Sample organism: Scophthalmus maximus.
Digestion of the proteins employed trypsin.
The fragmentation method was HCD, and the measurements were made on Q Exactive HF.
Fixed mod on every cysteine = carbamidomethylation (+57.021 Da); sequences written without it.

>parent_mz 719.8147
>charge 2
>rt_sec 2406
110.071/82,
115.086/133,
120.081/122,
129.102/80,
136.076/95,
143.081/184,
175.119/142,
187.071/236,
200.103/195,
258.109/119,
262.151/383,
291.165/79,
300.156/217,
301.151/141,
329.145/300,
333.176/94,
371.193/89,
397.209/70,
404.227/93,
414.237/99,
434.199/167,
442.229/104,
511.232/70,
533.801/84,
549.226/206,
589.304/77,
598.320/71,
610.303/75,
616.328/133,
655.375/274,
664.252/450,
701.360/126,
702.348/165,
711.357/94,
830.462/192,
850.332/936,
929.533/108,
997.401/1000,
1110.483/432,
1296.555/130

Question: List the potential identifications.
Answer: AAGELFWDDGDSR
Certainty: very high

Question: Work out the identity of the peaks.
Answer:
y8 997.401
y7 850.332
y6 664.252
y9 1110.483
y2 262.151
b4 329.145
int GE 187.071
int GEL 300.156
y5 549.226
b3 200.103
b2 143.081
y4 434.199
y1 175.119
a4 301.151
a2 115.086
y11 1296.555
immonium F 120.081
int AGE 258.109
b5 442.229
a5 414.237
int AGEL 371.193
b6 589.304
Looks chimeric with: MLEHVTLPDISGK, 2+, precursor 720.38. Ions: y3 291.165, b4 511.232, b5 610.303, y6 616.328, y8 830.462, y9 929.533